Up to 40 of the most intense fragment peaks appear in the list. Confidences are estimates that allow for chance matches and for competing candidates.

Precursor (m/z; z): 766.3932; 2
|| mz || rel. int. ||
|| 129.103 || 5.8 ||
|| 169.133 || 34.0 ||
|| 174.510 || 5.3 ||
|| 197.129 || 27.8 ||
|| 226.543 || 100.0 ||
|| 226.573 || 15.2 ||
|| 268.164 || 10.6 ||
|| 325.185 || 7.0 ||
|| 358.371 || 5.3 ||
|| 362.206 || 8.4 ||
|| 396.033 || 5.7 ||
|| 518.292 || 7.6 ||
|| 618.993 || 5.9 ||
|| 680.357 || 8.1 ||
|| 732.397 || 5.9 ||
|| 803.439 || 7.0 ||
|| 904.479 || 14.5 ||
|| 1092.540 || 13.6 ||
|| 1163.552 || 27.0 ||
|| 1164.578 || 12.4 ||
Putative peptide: TAPVAGMTAVDGVSAGK
Certainty: 99%
Close rivals: -
Theoretical neutral mass: 1530.7712 Da
Matched intensity: 22%
Protein: Glycylpeptide N-tetradecanoyltransferase (FOMPIDRAFT_1032890, S8F0T4)
Location: 533-549
Stretches of unproven order: T1-A2, P3-A5, G6-M7, V10-D11, G12-V13, S14-K17
Identified fragments: 129.10 y1-H2O | 362.21 y4 | 518.29 y6 | 680.36 y15(2+) | 732.40 y8 | 803.44 y9 | 904.48 y10 | 1092.54 y12

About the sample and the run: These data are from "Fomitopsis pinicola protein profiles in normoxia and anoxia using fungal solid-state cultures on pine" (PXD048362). Sample source (organism): Fomitopsis pinicola. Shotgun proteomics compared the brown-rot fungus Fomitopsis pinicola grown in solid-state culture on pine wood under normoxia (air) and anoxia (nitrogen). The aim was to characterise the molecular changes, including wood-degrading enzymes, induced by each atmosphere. Cleavage enzyme: trypsin. Instrument = Orbitrap Exploris 480.